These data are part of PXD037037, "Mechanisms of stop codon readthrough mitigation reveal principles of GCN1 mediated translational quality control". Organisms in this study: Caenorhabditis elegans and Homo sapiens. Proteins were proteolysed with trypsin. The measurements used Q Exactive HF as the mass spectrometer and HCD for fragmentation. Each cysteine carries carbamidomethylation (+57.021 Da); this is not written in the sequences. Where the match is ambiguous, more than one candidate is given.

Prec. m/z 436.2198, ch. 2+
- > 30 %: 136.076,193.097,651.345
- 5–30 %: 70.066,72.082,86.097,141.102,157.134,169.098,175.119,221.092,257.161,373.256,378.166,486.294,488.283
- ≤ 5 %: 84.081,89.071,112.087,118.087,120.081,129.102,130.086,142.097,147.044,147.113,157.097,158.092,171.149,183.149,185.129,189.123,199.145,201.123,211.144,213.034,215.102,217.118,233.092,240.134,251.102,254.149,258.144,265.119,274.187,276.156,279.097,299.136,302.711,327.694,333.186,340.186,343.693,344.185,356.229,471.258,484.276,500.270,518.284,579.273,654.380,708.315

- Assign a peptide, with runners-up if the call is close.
  GYYDVVR
Confidence in the match: firm

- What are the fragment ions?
  175.119 = y1; 274.187 = y2; 373.256 = y3; 488.283 = y4; 651.345 = y5; 221.092 = b2; 158.092 = y1-NH3; 257.161 = y2-NH3; 356.229 = y3-NH3; 471.258 = y4-NH3; 193.097 = a2; 171.149 = int(VV-CO); 199.145 = int(VV); 215.102 = int(DV); 251.102 = int(YD-CO); 279.097 = int(YD); 378.166 = int(YDV); 72.082 = V immonium; 112.087 = R-NH3 immonium; 136.076 = Y immonium